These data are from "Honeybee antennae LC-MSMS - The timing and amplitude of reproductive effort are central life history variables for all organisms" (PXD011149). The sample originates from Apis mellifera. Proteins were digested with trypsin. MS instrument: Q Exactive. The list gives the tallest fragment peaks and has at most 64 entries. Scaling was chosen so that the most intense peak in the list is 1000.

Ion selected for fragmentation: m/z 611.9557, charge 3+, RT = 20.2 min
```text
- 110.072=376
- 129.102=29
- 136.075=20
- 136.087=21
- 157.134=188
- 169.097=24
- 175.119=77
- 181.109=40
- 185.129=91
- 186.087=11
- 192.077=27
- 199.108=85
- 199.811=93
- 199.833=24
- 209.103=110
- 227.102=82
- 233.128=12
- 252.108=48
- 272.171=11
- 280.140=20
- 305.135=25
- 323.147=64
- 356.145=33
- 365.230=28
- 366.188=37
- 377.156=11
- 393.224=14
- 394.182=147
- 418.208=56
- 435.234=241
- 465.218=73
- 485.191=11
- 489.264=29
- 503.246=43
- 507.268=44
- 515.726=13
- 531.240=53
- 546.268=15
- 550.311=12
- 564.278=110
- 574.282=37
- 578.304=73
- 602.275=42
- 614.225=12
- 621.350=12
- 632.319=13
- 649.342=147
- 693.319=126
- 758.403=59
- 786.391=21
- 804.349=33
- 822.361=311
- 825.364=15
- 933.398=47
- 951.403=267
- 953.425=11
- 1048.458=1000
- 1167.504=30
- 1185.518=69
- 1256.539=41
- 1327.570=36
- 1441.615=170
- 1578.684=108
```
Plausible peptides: {"ALAHNAAHPEEEEPYR": 0.99}
PTMs: none
Error: +0.6 ppm
Explained intensity: 88%
Bond coverage: 13 of 15
Protein: Endocuticle structural glycoprotein SgAbd-1 (LOC724624, A0A7M7FXX6)
Protein's organism: Apis mellifera
Neutral mass: 1832.845 Da
What each peak is: 175.119 is y1; 435.234 is y3; 564.278 is y4; 693.319 is y5; 822.361 is y6; 951.403 is y7; 1048.458 is y8; 1185.518 is y9; 1256.539 is y10; 1327.570 is y11; 1441.615 is y12; 1578.684 is y13; 825.364 is y14^2; 185.129 is b2; 393.224 is b4; 507.268 is b5; 578.304 is b6; 649.342 is b7; 786.391 is b8; 418.208 is y3-NH3; 546.268 is y4-H2O; 804.349 is y6-H2O; 933.398 is y7-H2O; 515.726 is y8-H2O^2; 1167.504 is y9-H2O; 489.264 is b5-H2O; 632.319 is b7-NH3; 157.134 is a2; 365.230 is a4; 550.311 is a6; 758.403 is a8; 181.109 is internal-AH-CO; 186.087 is internal-NA; 199.108 is internal-PE-CO; 209.103 is internal-AH; 227.102 is internal-PE; 252.108 is internal-HN; 280.140 is internal-AAH; 323.147 is internal-AHN; 356.145 is internal-PEE; 394.182 is internal-AHNA; 614.225 is internal-PEEEE; 110.072 is imm. H; 136.075 is imm. Y